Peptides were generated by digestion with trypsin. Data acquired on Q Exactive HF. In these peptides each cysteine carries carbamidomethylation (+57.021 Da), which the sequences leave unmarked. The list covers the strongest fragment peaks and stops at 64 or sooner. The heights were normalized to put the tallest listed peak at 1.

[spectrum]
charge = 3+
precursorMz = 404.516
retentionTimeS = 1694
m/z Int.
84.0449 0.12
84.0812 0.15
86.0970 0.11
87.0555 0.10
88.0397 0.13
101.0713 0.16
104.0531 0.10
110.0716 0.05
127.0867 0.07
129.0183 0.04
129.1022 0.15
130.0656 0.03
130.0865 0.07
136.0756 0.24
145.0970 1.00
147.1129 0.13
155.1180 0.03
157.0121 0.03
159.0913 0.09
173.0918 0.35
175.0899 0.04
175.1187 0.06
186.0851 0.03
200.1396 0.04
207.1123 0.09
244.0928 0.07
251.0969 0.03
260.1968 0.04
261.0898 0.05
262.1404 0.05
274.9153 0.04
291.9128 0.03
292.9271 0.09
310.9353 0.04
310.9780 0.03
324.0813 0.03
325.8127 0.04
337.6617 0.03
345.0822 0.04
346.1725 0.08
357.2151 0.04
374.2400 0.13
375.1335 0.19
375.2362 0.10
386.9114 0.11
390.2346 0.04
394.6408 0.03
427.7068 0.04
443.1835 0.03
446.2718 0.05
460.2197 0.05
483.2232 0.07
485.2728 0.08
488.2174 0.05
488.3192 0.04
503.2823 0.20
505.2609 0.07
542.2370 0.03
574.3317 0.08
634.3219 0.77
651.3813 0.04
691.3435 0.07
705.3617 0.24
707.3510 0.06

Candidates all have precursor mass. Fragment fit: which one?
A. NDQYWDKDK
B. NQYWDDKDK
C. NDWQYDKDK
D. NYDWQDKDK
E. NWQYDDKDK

A
b and y ion matches: 7 for A, 4 for B, 4 for C, 4 for D and 4 for E.

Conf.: very high
Annotated peaks: 84.04 is immonium Q-NH3, 84.08 is immonium K-NH3, 87.06 is a1, 88.04 is immonium D, 101.07 is immonium Q, 129.10 is y1-H2O, 130.09 is y1-NH3, 136.08 is immonium Y, 147.11 is y1, 159.09 is immonium W, 262.14 is y2, 337.66 is y5-NH3++, 346.17 is y5++, 390.23 is y3, 427.71 is y6++, 483.22 is y7-NH3++, 505.26 is y4, 691.34 is y5